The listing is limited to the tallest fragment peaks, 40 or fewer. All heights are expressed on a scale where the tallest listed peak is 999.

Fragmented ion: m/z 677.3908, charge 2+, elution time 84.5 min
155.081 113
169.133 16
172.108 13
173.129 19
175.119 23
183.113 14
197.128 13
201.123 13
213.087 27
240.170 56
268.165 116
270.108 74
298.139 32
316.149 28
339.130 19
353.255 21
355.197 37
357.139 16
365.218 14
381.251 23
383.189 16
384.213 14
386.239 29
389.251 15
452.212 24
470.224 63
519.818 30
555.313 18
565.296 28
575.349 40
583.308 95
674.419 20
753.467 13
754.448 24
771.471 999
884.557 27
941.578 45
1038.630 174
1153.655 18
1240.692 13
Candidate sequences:
1) LSDPGIPVSVLTR (0.99)
Chemical formula: C60H104N16O19; Intensity explained: 92%; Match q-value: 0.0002; From protein: Tyrosine-protein kinase (Jak1, A6JRN2); Residues the ladder does not order: S9-V10, L11-T12
Identified fragments: 155.081 = int(PG), 169.133 = int(PV-28), 173.129 = a(2), 175.119 = y(1), 183.113 = b(2)-18, 197.128 = int(PV), 201.123 = b(2), 213.087 = int(DP), 268.165 = int(PGI), 270.108 = int(DPG), 298.139 = b(3)-18, 316.149 = b(3), 357.139 = int(SDPG), 365.218 = int(PGIP), 383.189 = int(DPGI), 386.239 = y(7)(2+), 389.251 = y(3), 452.212 = b(5)-18, 470.224 = b(5), 519.818 = y(10)(2+), 555.313 = a(6), 565.296 = b(6)-18, 575.349 = y(5), 583.308 = b(6), 674.419 = y(6), 753.467 = y(7)-18, 754.448 = y(7)-17, 771.471 = y(7), 884.557 = y(8), 941.578 = y(9), 1038.630 = y(10), 1153.655 = y(11), 1240.692 = y(12)

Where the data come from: The sample analysed here came from Rattus norvegicus. Proteolysis: trypsin. Spectra from Q Exactive, fragmentation method HCD.